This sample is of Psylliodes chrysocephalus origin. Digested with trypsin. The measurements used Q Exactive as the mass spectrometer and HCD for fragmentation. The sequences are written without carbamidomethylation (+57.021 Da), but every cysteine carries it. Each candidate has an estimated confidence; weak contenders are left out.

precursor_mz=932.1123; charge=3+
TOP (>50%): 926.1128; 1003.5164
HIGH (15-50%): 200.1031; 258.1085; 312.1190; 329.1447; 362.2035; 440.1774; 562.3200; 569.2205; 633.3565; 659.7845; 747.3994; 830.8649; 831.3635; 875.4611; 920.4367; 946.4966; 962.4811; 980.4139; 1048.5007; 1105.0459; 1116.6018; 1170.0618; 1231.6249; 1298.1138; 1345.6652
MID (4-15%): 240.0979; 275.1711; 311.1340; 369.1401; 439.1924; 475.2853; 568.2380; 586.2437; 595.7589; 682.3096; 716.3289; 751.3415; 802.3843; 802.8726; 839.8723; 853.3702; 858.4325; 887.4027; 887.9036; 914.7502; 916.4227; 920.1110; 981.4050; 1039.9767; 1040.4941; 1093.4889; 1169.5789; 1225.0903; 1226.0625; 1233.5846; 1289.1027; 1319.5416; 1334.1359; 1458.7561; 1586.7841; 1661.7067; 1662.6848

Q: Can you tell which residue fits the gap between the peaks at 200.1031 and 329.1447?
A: Gap: 129.0416 | Match: glutamate (E) | Residue mass: 129.0426

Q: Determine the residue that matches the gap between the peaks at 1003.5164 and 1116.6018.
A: The step is 113.0854; leucine or isoleucine (L/I) has residue mass 113.0841 and matches it.

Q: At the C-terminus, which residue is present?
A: K (lysine).

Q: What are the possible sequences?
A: QAEQELGDAHEQLNDLGAQNASLSGAK (prob. 99%)

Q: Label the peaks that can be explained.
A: 1003.5164 y11, 926.1128 parent-H2O+++, 569.2205 b5-NH3, 1048.5007 y21++, 329.1447 b3, 747.3994 y8, 1116.6018 y12, 875.4611 y9, 1105.0459 y22++, 362.2035 y4, 831.3635 b15-NH3++, 946.4966 y10, 200.1031 b2, 1345.6652 y14, 440.1774 b4-NH3, 830.8649 b15-H2O++, 258.1085 int(EQ), 562.3200 y6, 659.7845 b12-H2O++, 962.4811 y19++, 633.3565 y7, 1298.1138 y25++, 1231.6249 y13, 312.1190 b3-NH3, 1225.0903 y24-NH3++, 240.0979 int(EQ-H2O), 1169.5789 y23++, 275.1711 y3, 475.2853 y5, 858.4325 y17++, 839.8723 b15++, 853.3702 b8-H2O, 1661.7067 b15-NH3, 1458.7561 y15, 887.9036 b16-NH3++, 568.2380 b5-H2O, 682.3096 b6-NH3, 595.7589 b11-H2O++, 716.3289 b13-H2O++, 1319.5416 b12-NH3, 311.1340 b3-H2O, 887.4027 b16-H2O++, 586.2437 b5, 1233.5846 y24++, 1289.1027 b25++, 439.1924 b4-H2O

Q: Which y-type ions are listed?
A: y3, y4, y5, y6, y7, y8, y9, y10, y11, y12, y13, y14, y15, y17, y19, y21, y22, y23, y24 and y25.

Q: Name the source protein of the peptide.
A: Myosin heavy chain, muscle (PSYICH_LOCUS1747, A0A9P0CBR1), residues 1698 to 1724.

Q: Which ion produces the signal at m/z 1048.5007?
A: The ion y21++ gives the peak at m/z 1048.5007; it corresponds to the last 21 residues (GDAHEQLNDLGAQNASLSGAK), charge 2+.

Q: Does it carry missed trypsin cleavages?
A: Count: 0.